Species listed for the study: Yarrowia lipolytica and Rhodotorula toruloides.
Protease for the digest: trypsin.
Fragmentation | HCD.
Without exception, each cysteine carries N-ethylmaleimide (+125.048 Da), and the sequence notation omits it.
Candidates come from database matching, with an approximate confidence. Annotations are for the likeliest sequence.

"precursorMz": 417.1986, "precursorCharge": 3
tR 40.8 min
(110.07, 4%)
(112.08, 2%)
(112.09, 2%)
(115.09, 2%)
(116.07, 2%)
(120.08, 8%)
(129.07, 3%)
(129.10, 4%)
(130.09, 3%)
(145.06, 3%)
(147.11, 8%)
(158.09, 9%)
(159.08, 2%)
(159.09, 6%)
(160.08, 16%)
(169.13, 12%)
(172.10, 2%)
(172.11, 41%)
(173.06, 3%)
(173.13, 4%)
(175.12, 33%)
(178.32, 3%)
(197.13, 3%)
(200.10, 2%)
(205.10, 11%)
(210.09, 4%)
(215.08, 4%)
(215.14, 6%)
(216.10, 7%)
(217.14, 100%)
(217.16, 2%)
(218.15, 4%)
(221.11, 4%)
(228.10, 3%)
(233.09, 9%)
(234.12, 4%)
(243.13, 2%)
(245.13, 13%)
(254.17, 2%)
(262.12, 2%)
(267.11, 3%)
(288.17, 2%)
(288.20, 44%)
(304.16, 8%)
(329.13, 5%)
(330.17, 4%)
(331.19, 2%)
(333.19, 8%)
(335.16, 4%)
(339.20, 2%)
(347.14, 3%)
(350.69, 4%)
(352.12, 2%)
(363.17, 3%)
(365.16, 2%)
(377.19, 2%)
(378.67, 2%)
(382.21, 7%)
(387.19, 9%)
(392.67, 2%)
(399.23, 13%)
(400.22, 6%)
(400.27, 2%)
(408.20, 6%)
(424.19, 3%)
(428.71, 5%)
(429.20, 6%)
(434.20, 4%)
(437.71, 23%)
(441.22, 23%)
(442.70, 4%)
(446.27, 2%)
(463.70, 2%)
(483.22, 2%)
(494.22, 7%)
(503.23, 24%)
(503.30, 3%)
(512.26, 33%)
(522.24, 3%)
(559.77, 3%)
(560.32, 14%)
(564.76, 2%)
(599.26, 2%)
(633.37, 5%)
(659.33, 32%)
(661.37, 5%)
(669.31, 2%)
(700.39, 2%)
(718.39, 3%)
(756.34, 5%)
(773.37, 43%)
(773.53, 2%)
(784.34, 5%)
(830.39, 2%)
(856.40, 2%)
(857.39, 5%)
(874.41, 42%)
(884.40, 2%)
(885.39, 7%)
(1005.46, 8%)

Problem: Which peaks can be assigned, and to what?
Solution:
imm(H) 110.07
imm(R-NH3) 112.09
imm(F) 120.08
y1-NH3 158.09
y1 175.12
internal MT-CO 205.10
internal MT-H2O 215.08
internal TN 216.10
a2 217.14
y3^2 221.11
internal MT 233.09
internal NF-CO 234.12
b2 245.13
internal NF 262.12
internal HE 267.11
y2 304.16
internal MTN-H2O 329.13
y5^2 330.17
internal MTN 347.14
internal TNF 363.17
y6-NH3^2 378.67
y6^2 387.19
y3-NH3 424.19
y7-H2O^2 428.71
y7-NH3^2 429.20
y7^2 437.71
y3 441.22
y8-H2O^2 494.22
y8^2 503.23
y4 512.26
y9^2 559.77
y5 659.33
y6-NH3 756.34
y6 773.37
y7-H2O 856.40
y7-NH3 857.39
y7 874.41
y8 1005.46

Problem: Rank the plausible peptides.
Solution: MIMTNFAHER 0.99

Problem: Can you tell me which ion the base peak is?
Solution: The ion a2 accounts for m/z 217.14: the first 2 residues (MI), charge 1+, minus CO.